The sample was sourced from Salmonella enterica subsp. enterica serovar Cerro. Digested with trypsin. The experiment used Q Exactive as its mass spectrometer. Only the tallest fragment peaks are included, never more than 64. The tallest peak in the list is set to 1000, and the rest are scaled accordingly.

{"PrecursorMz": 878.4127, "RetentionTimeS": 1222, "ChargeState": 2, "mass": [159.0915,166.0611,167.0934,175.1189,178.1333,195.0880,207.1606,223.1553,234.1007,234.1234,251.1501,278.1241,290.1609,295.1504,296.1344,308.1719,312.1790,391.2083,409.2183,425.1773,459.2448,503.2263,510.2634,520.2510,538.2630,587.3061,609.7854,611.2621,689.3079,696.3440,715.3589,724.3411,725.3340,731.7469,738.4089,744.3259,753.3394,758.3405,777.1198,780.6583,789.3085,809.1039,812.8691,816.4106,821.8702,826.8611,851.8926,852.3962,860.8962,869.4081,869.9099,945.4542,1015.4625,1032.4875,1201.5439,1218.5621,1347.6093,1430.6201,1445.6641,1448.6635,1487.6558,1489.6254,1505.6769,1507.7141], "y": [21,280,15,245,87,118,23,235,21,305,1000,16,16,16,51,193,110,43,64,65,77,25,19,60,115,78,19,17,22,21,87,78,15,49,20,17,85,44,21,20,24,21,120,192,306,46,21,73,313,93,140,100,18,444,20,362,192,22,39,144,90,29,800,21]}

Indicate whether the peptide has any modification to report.
No, none.

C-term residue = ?
Arginine, written R.

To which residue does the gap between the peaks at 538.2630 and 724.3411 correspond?
The step is 186.0781; tryptophan (W) has residue mass 186.0793 and matches it.

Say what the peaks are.
159.0915 immonium W, 167.0934 internal HG-28, 175.1189 y1, 195.0880 internal HG, 223.1553 a2, 251.1501 b2, 278.1241 internal HGT-18, 290.1609 b3-18, 295.1504 y2-17, 296.1344 internal HGT, 308.1719 b3, 312.1790 y2, 391.2083 b4-18, 409.2183 b4, 425.1773 internal HGTE, 459.2448 y3, 510.2634 a5, 520.2510 b5-18, 538.2630 b5, 587.3061 y4, 609.7854 y9(2+), 696.3440 a6, 715.3589 y5, 724.3411 b6, 753.3394 y12(2+), 812.8691 y13-18(2+), 816.4106 y6, 821.8702 y13(2+), 869.4081 precursor-18(2+), 869.9099 precursor-17(2+), 945.4542 y7, 1015.4625 y8-17, 1032.4875 y8, 1201.5439 y9-17, 1218.5621 y9, 1347.6093 y10, 1448.6635 y11, 1487.6558 y12-18, 1505.6769 y12

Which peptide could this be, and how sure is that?
LHGTEWSETQQFHR
Probability: 0.99

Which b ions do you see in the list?
b2, b3, b4, b5 and b6.

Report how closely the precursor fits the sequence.
Using the theoretical m/z of 878.4135, one obtains an error of -0.9 ppm.

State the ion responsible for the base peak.
At m/z 251.1501: b2, corresponding to the first 2 residues (LH), charge 1+.

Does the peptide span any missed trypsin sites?
Missed cleavages: none.